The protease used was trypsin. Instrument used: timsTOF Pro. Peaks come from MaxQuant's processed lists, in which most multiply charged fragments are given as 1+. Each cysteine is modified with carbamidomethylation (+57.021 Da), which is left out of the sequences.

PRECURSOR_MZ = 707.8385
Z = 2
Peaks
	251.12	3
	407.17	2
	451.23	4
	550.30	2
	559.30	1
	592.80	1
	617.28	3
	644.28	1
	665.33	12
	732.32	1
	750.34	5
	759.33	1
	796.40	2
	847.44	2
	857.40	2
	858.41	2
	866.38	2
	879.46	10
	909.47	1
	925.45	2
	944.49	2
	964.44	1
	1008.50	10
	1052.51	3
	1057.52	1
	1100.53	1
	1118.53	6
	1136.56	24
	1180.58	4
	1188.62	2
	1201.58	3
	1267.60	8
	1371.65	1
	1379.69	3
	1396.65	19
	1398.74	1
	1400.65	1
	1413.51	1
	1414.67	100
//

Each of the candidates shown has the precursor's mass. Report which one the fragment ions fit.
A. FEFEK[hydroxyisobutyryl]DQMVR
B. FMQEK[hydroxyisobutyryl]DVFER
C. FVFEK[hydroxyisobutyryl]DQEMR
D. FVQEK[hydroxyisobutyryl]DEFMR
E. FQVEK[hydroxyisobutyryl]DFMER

B, which is FMQEK[hydroxyisobutyryl]DVFER.

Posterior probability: 90%
Fragment matches: 251.12 a2, 407.17 b3, 451.23 y3, 550.30 y4, 665.33 y5, 750.34 b5, 879.46 y6, 964.44 b7, 1008.50 y7, 1136.56 y8, 1267.60 y9, 1414.67 precursor